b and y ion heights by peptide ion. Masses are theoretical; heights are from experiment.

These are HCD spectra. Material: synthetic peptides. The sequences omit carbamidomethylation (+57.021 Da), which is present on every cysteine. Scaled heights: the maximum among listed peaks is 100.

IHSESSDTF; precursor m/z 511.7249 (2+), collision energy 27
166.086[100] (y1)
756.316[58] (b7)
857.364[52] (b8)
267.134[33] (y2)
251.150[22] (b2)
429.185[11] (b8^2)
554.257[9] (b5)
641.289[8] (b6)
338.182[6] (b3)
467.225[6] (b4)
378.662[2] (b7^2)

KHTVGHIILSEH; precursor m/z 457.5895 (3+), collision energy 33
156.077[100] (y1)
372.151[13] (y3)
485.235[13] (y4)
598.320[13] (y5)
330.682[11] (b6^2)
621.833[8] (y11^2)
660.358[7] (b6)
285.119[6] (y2)
387.224[5] (b7^2)
453.246[4] (y8^2)
553.304[4] (y10^2)
266.161[3] (b2)
367.209[3] (b3)
711.404[3] (y6)
424.735[2] (y7^2)
443.767[2] (b8^2)
502.780[1] (y9^2)
773.442[1] (b7)
905.484[1] (y8)

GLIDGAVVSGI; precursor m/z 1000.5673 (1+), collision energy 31
527.282[100] (b6)
626.351[90] (b7)
276.155[28] (y3)
399.224[25] (b4)
456.245[20] (b5)
725.419[19] (b8)
171.113[12] (b2)
375.224[12] (y4)
284.197[11] (b3)
812.451[9] (b9)
474.292[8] (y5)
189.123[5] (y2)
132.102[4] (y1)
545.329[3] (y6)
717.378[2] (y8)

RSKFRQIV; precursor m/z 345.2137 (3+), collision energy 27
402.235[100] (b6^2)
458.777[34] (b7^2)
338.206[24] (b5^2)
118.086[22] (y1)
372.235[10] (b3)
244.140[7] (b2)
515.330[7] (y4)
662.398[6] (y5)
260.156[3] (b4^2)
231.170[2] (y2)

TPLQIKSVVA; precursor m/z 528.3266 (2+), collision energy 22
483.803[100] (b9^2)
867.530[33] (b8)
477.803[32] (y9^2)
189.123[29] (y2)
553.334[19] (b5)
434.269[17] (b8^2)
616.403[16] (y6)
429.276[15] (y8^2)
440.250[14] (b4)
744.461[14] (y7)
857.545[13] (y8)
312.192[9] (b3)
503.319[9] (y5)
199.108[8] (b2)
681.429[6] (b6)
966.598[6] (b9)
768.461[4] (b7)

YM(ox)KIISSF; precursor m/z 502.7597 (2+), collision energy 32
166.086[100] (y1)
253.118[55] (y2)
552.285[27] (b4)
311.106[25] (b2)
694.413[24] (y6)
439.201[14] (b3)
665.369[12] (b5)
841.449[12] (y7)
340.150[7] (y3)
752.401[6] (b6)
453.234[3] (y4)
839.433[3] (b7)
376.704[2] (b6^2)
566.318[1] (y5)